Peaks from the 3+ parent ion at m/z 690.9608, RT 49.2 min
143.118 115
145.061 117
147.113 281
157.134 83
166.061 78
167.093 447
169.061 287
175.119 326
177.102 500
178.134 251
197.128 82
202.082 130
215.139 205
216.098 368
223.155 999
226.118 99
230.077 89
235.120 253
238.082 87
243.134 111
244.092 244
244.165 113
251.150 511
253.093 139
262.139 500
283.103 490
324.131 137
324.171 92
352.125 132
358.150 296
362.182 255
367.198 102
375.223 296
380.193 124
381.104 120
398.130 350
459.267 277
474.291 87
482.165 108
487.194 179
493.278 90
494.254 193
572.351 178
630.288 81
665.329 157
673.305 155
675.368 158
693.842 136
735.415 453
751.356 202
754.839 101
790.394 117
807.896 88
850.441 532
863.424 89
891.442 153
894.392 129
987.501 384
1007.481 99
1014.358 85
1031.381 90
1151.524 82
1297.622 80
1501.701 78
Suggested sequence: EGNDFYH[+57.0215]EMTDSNVIDK 90%
Calculated mass: 2069.8636 Da
Precursor error: -1.5 ppm
Protein: ATP synthase subunit beta (atpD, P0ABB6)
Location: 186-202
Organism: Escherichia coli
Observed mass: 2069.861 Da
Residues the ladder does not order: E1-F5, E8-M9, S12-N13
Marked peaks: 147.11 (y1), 262.14 (y2), 375.22 (y3), 474.29 (y4), 675.37 (y6), 790.39 (y7), 891.44 (y8), 1151.52 (y10), 673.31 (y11^2), 754.84 (y12^2), 169.06 (b2-18), 283.10 (b3-18), 398.13 (b4-18), 1031.38 (b8-18), 487.19 (internal-YH[+57.0215]E)

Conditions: The sample analysed here came from Escherichia coli. The peptides come from proteins digested with trypsin. The spectra come from Q Exactive, and fragmentation was by HCD.